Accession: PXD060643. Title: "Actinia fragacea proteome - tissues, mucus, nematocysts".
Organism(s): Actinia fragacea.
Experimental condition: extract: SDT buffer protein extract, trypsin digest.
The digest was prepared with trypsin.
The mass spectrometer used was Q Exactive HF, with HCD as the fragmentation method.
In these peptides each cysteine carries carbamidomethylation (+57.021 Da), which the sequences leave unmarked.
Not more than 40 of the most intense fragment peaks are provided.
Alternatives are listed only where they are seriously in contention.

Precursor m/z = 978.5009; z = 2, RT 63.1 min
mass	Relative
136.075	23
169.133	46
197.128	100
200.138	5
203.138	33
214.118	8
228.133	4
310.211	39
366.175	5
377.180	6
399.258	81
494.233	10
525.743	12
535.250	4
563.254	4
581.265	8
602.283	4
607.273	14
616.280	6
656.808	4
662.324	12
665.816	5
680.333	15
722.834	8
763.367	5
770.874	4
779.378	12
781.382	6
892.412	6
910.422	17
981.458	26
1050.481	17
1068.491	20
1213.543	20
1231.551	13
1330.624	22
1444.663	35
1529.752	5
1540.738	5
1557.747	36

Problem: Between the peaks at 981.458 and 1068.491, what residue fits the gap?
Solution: Taking the difference yields 87.033, in agreement with serine (S), residue mass 87.032.

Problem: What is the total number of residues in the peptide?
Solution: Peptide length = 18 residues.

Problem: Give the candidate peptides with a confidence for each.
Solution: IDHQSVTEASYVNIPVIA
Chance of being right: 99%

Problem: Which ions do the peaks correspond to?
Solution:
mz,ion
136.075,imm. Y
169.133,internal-PV-CO
197.128,internal-PV
200.138,internal-NI-CO
203.138,y2
214.118,internal-VN
228.133,internal-NI
310.211,internal-IPV
366.175,b3
377.180,internal-YVN
399.258,y4
494.233,b4
525.743,b10-H2O 2+
563.254,b5-H2O
581.265,b5
607.273,b11-H2O 2+
616.280,b11 2+
656.808,b12-H2O 2+
662.324,b6-H2O
665.816,b12 2+
680.333,b6
722.834,b13 2+
763.367,b7-H2O
779.378,b14 2+
781.382,b7
892.412,b8-H2O
910.422,b8
981.458,b9
1050.481,b10-H2O
1068.491,b10
1213.543,b11-H2O
1231.551,b11
1330.624,b12
1444.663,b13
1529.752,a14
1557.747,b14

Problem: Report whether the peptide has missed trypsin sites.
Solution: None were missed.

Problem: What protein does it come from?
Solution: Small ribosomal subunit protein uS2 (LOC116294281, A0A6P8HMW0, Actinia tenebrosa), residues 129 to 146.

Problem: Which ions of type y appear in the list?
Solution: y2 and y4.